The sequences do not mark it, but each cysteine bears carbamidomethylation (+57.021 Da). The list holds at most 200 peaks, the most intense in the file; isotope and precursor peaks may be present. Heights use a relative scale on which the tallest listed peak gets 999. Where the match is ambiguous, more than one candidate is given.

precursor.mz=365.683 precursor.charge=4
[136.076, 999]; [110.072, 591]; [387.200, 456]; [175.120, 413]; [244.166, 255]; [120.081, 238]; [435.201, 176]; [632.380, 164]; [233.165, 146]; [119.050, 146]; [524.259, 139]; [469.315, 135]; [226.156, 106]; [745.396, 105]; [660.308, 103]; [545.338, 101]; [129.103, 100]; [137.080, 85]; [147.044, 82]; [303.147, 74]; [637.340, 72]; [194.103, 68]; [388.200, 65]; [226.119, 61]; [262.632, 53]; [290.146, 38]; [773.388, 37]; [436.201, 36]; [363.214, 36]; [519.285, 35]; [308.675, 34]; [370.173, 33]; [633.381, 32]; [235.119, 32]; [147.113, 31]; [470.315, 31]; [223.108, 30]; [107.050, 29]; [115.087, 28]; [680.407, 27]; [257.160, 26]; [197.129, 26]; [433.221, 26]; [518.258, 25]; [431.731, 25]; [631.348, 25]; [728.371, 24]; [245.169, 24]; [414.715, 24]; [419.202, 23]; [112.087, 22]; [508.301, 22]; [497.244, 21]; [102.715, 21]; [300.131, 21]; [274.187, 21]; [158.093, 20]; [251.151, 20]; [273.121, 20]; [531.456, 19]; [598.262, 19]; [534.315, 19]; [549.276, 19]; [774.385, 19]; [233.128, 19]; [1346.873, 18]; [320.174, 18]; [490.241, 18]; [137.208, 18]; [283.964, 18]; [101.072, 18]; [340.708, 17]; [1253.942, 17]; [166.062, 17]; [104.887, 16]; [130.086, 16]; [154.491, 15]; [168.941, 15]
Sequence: YYRDPQLHPDR - near certain
Modified residues: none; Intensity explained: 57%; Taxon: Neurospora crassa; Stretches of unproven order: Y1-D4, P5-Q6
Peak labels:
101.072  imm. Q
110.072  imm. H
112.087  imm. R-NH3
136.076  imm. Y
137.080  imm. Y 13C
158.093  y_1-NH3
175.120  y_1
194.103  y_3++
226.119  internal PQ
235.119  internal HP
251.151  internal LH
262.632  y_4++
273.121  y_2-NH3
290.146  y_2
320.174  internal YR
370.173  y_3-NH3
387.200  y_3
388.200  y_3 13C
431.731  y_7++
435.201  internal YRD
436.201  internal YRD 13C
497.244  internal RDPQ
524.259  y_4
598.262  b_4
637.340  y_5

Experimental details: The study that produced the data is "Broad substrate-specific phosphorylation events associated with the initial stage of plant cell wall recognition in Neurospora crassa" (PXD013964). The sample originates from Neurospora crassa. Experimental condition: strain: FGSC 2489; genotype: wild type; medium: Vogel's salts, pre-grown on 2% sucrose; treatment: cellobiose; dose: 0.5%; time: 2 minute. Peptides were generated by digestion with trypsin. MS used: Q Exactive.